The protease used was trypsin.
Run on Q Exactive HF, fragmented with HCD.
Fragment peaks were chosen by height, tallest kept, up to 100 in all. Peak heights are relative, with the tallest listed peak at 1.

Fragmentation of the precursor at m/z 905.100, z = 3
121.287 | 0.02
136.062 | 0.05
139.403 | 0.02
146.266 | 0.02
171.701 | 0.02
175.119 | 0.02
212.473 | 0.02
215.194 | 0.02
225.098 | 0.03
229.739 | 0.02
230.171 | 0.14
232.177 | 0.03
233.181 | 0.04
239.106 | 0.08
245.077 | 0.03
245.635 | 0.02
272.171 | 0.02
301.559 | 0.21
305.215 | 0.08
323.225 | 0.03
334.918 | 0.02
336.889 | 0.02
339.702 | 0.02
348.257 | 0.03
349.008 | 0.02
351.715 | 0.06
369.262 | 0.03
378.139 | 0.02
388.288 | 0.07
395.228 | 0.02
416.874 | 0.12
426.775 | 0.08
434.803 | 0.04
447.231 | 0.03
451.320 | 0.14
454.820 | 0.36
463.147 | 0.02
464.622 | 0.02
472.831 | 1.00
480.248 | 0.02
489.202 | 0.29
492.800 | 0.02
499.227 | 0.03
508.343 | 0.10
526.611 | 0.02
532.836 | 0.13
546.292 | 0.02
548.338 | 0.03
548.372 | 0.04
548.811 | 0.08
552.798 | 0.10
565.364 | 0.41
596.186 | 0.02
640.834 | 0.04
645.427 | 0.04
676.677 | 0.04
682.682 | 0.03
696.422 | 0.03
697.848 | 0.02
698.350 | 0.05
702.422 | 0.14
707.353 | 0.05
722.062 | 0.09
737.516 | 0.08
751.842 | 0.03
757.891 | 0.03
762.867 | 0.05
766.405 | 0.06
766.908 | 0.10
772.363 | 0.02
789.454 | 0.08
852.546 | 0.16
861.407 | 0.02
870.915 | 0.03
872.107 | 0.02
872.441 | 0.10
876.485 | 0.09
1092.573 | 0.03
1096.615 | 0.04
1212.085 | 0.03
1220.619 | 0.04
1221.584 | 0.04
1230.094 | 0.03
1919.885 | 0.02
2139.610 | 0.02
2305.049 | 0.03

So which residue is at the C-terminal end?
K (lysine).

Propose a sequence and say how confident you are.
#1 [TMTpro]-K[TMTpro]DEDS[Phospho]DDESQSSHGGK[TMTpro]: 99%

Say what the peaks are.
451.320 -> y1+ | 508.343 -> y2+ | 565.364 -> y3+ | 702.422 -> y4+ | 351.715 -> y4++ | 789.454 -> y5+ | 395.228 -> y5++ | 876.485 -> y6+ | 546.292 -> y8++ | 1220.619 -> y9+ | 737.516 -> b1+ | 369.262 -> b1++ | 852.546 -> b2+ | 426.775 -> b2++ | 1096.615 -> b4+ | 548.811 -> b4++ | 548.338 -> y3-NH3+ | 640.834 -> b6-H3PO4++ | 698.350 -> b7-H3PO4++ | 762.867 -> b8-H3PO4++ | 872.441 -> precursor-H3PO4+++ | 305.215 -> whole tag

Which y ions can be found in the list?
y1, y2, y3, y4, y5, y6, y8 and y9.

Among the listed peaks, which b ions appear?
b1, b2 and b4.

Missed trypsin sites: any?
1 skipped, after K1.

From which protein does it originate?
E3 UFM1-protein ligase 1 (Ufl1, Q8CCJ3), residues 454 to 469.